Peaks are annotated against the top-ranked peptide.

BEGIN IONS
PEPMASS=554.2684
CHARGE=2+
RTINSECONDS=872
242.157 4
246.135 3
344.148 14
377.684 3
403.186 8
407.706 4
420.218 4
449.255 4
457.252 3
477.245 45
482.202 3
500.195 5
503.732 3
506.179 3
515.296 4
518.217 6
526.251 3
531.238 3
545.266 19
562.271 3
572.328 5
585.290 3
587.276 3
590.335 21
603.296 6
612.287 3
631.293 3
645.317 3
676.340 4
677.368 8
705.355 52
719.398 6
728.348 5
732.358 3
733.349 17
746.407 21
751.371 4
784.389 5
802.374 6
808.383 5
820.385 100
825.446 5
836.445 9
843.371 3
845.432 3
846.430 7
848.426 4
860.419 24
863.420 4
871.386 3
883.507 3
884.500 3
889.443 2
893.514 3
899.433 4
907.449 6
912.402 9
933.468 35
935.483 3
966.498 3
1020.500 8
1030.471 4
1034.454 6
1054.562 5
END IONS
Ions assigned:
y8	820.39
y7	705.36
y5	477.25
y9	933.47
y6	590.34
parent-H2O^2	545.27
int. LDD	344.15
b4	403.19
y10	1020.50
y8-H2O	802.37
b5	518.22
y6-H2O	572.33
b5-H2O	500.20
y4	420.22
b6	631.29
Leading candidate: SSLDDLGSSAR 99%
Mods: none
Molecular formula: C43H74N14O20
Calculated mass: 1106.5204 Da
Precursor mass error: +1.7 ppm
Intensity explained: 57%
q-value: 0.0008
Observed mass: 1106.522 Da
Specificity: one end was not made by the enzyme

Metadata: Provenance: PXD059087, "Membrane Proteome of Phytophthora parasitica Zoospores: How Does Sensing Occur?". The sample was prepared from Phytophthora nicotianae. Experimental condition: material: zoospore flagella membrane fraction; time: zoospore stage; medium: V8 liquid medium, then 2% water agar for 7 days, zoospores released in water; extract: membrane-enriched (Mem-PER), SDS-PAGE gel band in-gel tryptic digest. The digestion used trypsin. Spectra were acquired on timsTOF Pro.